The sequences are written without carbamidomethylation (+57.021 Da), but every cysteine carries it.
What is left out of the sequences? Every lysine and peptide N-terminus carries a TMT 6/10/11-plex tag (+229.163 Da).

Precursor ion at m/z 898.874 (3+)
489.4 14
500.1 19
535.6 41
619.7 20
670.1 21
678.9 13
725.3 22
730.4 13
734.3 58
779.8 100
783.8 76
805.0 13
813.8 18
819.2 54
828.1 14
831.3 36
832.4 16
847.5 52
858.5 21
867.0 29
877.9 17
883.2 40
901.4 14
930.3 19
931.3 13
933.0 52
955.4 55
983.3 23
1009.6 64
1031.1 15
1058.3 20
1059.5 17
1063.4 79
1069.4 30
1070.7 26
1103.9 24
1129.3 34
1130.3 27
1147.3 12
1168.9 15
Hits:
1. LKAGVAAPATQVAQVTLQSVQR (confident, 99%)
PTMs: only the fixed ones
Chemical formula: C113[13C]8H210N32[15N]2O34
Calculated monoisotopic mass: 2693.5958 Da
Matched intensity: 50%
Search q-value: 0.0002
Protein: Plectin (PLEC, Q15149)
Protein's organism: Homo sapiens
Observed mass: 2693.600 Da
Residues whose order the peaks leave open: L1-A7, P8-T10, L17-Q18, V20-R22
Annotated peaks:
489.4 14 ?
500.1 19 ?
535.6 41 b7++
619.7 20 ?
670.1 21 ?
678.9 13 y12++
725.3 22 ?
730.4 13 y6
734.3 58 b11++
779.8 100 ?
783.8 76 b12++
805.0 13 ?
813.8 18 y15++
819.2 54 b13++
828.1 14 ?
831.3 36 y7
832.4 16 y7 isotope
847.5 52 ?
858.5 21 ?
867.0 29 ?
877.9 17 ?
883.2 40 b14++
901.4 14 ?
930.3 19 y8
931.3 13 y8 isotope
933.0 52 b15++
955.4 55 ?
983.3 23 b16++
1009.6 64 ?
1031.1 15 ?
1058.3 20 y9
1059.5 17 ?
1063.4 79 ?
1069.4 30 b7
1070.7 26 ?
1103.9 24 b18++
1129.3 34 y10
1130.3 27 y10 isotope
1147.3 12 b19++
1168.9 15 ?

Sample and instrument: The origin of the sample is Homo sapiens. The sample: run type: fraction series; material: hiPSC-derived pancreatic endocrine cells and adult pancreatic islets (mixed in TMT pool); extract: basic pH reversed-phase peptide fraction. The proteins were cleaved with trypsin. Acquisition: CID on Orbitrap Fusion. The fragment scans are low resolution (about ±0.5 m/z).